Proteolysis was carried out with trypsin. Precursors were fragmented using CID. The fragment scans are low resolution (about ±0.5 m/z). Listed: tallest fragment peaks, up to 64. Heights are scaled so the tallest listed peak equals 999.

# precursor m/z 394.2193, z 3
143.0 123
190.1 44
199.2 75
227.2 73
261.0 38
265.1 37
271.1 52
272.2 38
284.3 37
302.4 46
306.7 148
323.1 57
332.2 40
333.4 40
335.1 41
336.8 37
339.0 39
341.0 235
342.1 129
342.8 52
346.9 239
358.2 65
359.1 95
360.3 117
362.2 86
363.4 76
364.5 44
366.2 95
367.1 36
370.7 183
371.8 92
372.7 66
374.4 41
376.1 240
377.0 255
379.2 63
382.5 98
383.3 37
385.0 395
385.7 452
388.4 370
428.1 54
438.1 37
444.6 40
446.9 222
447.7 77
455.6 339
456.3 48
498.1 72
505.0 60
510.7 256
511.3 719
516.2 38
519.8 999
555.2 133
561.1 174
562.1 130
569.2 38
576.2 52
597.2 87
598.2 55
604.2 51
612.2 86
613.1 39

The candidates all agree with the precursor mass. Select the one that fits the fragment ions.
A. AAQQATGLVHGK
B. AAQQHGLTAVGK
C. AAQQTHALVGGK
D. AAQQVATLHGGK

D fits best.

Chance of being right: 0.99
Annotated peaks: 143.0 -> b2, 271.1 -> b3, 306.7 -> y6++, 370.7 -> y11+++, 388.4 -> parent-H2O+++, 455.6 -> y9++, 511.3 -> y5, 519.8 -> y10++, 555.2 -> y11++, 569.2 -> b6, 612.2 -> y6, 613.1 -> y6 isotope